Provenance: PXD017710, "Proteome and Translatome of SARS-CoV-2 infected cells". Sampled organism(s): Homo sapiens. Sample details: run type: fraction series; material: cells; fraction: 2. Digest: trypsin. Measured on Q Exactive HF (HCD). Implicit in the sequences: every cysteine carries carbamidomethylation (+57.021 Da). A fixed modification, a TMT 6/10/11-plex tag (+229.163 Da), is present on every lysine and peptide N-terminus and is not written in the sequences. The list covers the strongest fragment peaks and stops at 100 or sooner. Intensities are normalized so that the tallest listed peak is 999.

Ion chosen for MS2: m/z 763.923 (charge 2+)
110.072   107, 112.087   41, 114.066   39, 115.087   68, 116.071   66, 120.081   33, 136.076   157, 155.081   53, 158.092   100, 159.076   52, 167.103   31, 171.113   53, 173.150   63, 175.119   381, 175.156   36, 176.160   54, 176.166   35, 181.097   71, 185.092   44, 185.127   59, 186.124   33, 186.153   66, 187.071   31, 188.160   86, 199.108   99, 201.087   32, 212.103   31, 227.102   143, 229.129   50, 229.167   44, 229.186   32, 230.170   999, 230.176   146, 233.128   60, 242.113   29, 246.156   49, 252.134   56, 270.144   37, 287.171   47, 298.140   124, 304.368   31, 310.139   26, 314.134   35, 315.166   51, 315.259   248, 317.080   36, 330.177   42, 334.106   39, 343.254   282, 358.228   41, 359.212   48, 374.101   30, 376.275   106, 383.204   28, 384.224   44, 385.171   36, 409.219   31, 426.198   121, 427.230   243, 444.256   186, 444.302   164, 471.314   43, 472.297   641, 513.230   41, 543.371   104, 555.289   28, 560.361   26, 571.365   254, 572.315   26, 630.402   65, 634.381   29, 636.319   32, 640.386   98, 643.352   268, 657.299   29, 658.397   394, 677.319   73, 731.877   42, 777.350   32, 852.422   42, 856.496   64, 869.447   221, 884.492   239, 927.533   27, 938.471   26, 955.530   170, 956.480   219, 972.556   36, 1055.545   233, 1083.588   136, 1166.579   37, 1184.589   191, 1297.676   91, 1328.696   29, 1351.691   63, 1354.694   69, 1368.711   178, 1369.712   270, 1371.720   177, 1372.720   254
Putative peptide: LEVSPEAQPTAR, probability 99%
Formula: C63[13C]4H112N17[15N]O22; Calculated mass: 1525.8303 Da; Explained intensity: 67%; Bonds covered: 9 of 11; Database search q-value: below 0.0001; Source protein: Rab11 family-interacting protein 1 (RAB11FIP1, Q6WKZ4); Organism: Homo sapiens; Neutral mass: 1525.831 Da; Residues the ladder does not order: P5-E6, P9-T10
Marked peaks:
- 112.09: R-NH3 immonium
- 158.09: y1-NH3
- 171.11: int PT-CO
- 175.12: y1
- 181.10: int PT-H2O
- 185.09: int SP
- 199.11: int PT
- 201.09: int EA
- 227.10: int PE
- 229.13: y2-NH3
- 230.17: intact tag
- 246.16: y2
- 252.13: int PTA-H2O
- 270.14: int PTA
- 298.14: int PEA
- 314.13: int SPE
- 315.26: a1
- 330.18: y3-NH3
- 343.25: b1
- 385.17: int SPEA
- 426.20: int PEAQ
- 427.23: y4-NH3
- 444.26: y4
- 444.30: a2
- 472.30: b2
- 543.37: a3
- 555.29: y5-NH3
- 571.37: b3
- 572.32: y5
- 630.40: a4
- 640.39: b4-H2O
- 643.35: y6
- 658.40: b4
- 852.42: y8-NH3
- 856.50: a6
- 869.45: y8
- 884.49: b6
- 927.53: a7
- 938.47: y9-H2O
- 955.53: b7
- 956.48: y9
- 1055.55: y10
- 1083.59: b8
- 1166.58: y11-H2O
- 1184.59: y11